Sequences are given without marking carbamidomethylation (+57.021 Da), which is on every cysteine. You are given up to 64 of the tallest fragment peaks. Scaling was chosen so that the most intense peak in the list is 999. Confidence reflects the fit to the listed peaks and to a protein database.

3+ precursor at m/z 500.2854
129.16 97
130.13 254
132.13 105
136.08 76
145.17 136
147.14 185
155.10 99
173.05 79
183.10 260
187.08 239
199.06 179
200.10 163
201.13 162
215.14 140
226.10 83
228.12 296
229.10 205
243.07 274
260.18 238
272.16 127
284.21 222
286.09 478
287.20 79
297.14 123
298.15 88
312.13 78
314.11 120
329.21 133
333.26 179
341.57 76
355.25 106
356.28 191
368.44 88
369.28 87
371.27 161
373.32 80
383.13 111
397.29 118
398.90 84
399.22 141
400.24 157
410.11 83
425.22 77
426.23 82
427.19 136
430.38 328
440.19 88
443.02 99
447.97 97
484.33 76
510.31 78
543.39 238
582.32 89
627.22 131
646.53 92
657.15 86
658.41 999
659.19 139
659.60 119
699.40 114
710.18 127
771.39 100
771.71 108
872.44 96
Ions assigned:
147.14 y1 +K
260.18 y2 +I
373.32 y3 +L
430.38 y4 +G
543.39 y5 +L
658.41 y6 +D
872.44 y8 +TI
228.12 b2 +LN
427.19 b4 +QA
627.22 b6 +EA
130.13 y1-NH3
355.25 y3-H2O
399.22 a4
356.28 b3 or y3-NH3
Proposed peptide: LNQAEATIDLGLIK (confidence 99%)
Elemental formula: C66H115N17O22 | Monoisotopic mass: 1497.8403 Da | Intensity explained: 35% | Backbone bonds with an ion: 9 of 13 | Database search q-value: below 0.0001 | Protein: Fibronectin type-III domain-containing protein (AB1Y20_011442, A0AB34ILV7) | Location: 605-618 | Observed mass: 1497.834 Da | Stretches of unproven order: L1-N2, Q3-A4, E5-A6, T7-I8

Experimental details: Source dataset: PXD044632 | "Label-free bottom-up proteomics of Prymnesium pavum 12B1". This sample is of Prymnesium parvum origin. Recorded for this sample: strain: 12B1; material: lyophilized cell pellet; extract: tryptic peptides (urea/SDS lysate). Digestion enzyme: trypsin. Fragmentation by HCD; spectra measured on Orbitrap Fusion. Low-resolution MS/MS; allow 0.5 m/z on fragment masses.